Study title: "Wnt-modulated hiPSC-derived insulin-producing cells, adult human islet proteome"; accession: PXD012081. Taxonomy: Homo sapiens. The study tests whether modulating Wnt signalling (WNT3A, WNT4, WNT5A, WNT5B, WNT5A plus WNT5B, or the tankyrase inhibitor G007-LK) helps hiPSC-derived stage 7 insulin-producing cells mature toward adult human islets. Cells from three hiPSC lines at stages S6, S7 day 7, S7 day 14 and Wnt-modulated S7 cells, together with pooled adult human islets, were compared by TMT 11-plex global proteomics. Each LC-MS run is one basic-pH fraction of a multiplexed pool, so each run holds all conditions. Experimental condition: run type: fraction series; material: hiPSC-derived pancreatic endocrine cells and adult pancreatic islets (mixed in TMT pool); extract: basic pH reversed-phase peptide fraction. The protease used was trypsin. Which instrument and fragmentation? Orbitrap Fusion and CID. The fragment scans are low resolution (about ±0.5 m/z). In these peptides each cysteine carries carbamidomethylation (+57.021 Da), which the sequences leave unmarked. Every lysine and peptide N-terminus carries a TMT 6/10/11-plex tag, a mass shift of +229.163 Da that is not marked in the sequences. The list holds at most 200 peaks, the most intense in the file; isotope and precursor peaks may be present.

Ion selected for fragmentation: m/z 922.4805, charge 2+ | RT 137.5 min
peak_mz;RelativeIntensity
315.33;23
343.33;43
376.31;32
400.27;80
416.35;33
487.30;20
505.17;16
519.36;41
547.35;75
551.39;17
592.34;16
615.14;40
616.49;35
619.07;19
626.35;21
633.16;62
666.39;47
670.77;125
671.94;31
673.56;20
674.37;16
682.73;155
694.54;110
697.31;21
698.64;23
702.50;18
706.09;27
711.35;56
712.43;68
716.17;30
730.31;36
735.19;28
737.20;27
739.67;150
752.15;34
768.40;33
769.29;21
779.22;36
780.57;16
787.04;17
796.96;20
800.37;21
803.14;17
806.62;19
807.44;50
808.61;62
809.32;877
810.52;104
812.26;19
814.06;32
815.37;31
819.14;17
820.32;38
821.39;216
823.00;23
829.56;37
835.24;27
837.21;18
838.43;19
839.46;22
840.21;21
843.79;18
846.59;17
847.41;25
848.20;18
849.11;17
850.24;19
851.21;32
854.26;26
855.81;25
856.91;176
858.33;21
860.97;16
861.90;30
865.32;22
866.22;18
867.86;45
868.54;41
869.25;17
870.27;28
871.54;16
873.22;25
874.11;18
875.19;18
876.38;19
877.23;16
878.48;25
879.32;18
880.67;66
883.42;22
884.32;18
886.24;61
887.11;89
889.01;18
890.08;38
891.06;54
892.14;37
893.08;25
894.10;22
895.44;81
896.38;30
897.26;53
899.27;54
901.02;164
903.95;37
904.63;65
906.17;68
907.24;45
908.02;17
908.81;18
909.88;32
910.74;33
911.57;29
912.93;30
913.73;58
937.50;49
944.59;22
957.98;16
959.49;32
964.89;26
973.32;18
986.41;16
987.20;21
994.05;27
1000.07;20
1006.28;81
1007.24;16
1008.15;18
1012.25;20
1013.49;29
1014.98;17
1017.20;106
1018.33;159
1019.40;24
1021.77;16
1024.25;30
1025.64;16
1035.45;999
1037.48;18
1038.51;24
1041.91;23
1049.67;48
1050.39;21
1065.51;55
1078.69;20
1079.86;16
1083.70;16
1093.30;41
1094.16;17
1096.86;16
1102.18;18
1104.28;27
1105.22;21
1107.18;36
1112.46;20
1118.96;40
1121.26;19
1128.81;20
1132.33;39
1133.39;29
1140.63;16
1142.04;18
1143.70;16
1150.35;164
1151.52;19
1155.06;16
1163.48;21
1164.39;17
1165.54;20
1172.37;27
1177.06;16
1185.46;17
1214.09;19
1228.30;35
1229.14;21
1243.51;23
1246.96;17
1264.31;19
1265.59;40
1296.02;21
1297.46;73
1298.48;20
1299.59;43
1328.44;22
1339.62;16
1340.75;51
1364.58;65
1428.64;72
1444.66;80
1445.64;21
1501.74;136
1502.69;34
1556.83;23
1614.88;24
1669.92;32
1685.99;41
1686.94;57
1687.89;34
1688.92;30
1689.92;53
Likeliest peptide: IGFFN(+0.98)QQYAEQLR
Confidence: secure, 99%
Error: -0.2 ppm | Matched intensity: 35% | Bonds covered: 11 of 12
Ion assignments: 1035.45 [y8], 809.32 [b5], 1150.35 [y9], 1018.33 [y8-NH3], 1501.74 [y12], 694.54 [b4], 400.27 [b2], 1444.66 [y11], 547.35 [b3], 1428.64 [b10], 1065.51 [b7], 937.50 [b6], 666.39 [a4], 343.33 [b1], 1299.59 [b9], 519.36 [a3], 1502.69 [y12 iso1], 416.35 [y3], 1669.92 [b12], 1019.40 [y8-NH3 iso1], 1556.83 [b11], 1445.64 [y11 iso1], 1151.52 [y9 iso1]